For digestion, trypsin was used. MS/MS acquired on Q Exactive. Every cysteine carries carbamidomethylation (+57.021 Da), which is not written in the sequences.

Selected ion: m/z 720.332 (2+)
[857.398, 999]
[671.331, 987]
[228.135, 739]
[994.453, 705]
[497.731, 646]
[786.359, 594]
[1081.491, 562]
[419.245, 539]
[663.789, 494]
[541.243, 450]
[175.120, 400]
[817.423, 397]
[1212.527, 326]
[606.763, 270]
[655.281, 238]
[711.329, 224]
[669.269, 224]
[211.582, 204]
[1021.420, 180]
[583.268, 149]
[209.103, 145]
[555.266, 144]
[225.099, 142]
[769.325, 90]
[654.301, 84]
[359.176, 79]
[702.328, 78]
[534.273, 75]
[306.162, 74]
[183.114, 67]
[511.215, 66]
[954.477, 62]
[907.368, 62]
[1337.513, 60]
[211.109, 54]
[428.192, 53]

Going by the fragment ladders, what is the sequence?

The precursor's neutral mass is 1438.649 Da, given m/z 720.332 and charge 2+.

y-ion ladder, read starting at the C-terminus, from H2O plus a proton (19.018):
y1 175.120: +156.102 = R
y2 306.162: +131.042 = M
y3 419.245: +113.083 = L/I
y4 534.273: +115.028 = D
y5 671.331: +137.058 = H
y6 786.359: +115.028 = D
y7 857.398: +71.039 = A
y8 994.453: +137.055 = H
y9 1081.491: +87.038 = S
y10 1212.527: +131.036 = M
What is left from the last y ion to MH+: 227.13 = maybe A + R, or L/I + N, or Q + V; order not shown

b ladder as read from the N-terminus, with a proton (1.007) as the base:
b2 228.135: +227.128 = maybe A + R, or L/I + N, or Q + V; order not shown
b3 359.176: +131.041 = M
b5 583.268: +224.092 = maybe H + S; order not shown
b6 654.301: +71.033 = A
b7 769.325: +115.024 = D
b9 1021.420: +252.095 = maybe D + H; order not shown
The whole peptide (MH+ - H2O) lies 400.23 above the last b ion, matching residues not identified by this step

Partial sequence: (227.128 Da)MSHADHDLMR. L = Leu or Ile.

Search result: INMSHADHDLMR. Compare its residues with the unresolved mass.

- IN: calculated 227.127, observed 227.128
Total: 1438.645 Da calculated, 1438.649 Da from the precursor.

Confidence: confident, 99%
Ions assigned: 175.120 is y1 +R | 306.162 is y2 +M | 419.245 is y3 +L | 534.273 is y4 +D | 671.331 is y5 +H | 786.359 is y6 +D | 857.398 is y7 +A | 994.453 is y8 +H | 497.731 is y8^2+ | 1081.491 is y9 +S | 541.243 is y9^2+ | 1212.527 is y10 +M | 606.763 is y10^2+ | 663.789 is y11^2+ +N | 228.135 is b2 +IN | 359.176 is b3 +M | 583.268 is b5 +SH | 654.301 is b6 +A | 769.325 is b7 +D | 1021.420 is b9 +HD | 511.215 is b9^2+ | 655.281 is y11-17^2+ | 211.109 is b2-17 | 711.329 is p-18^2+ | 209.103 is internal-HA | 225.099 is internal-SH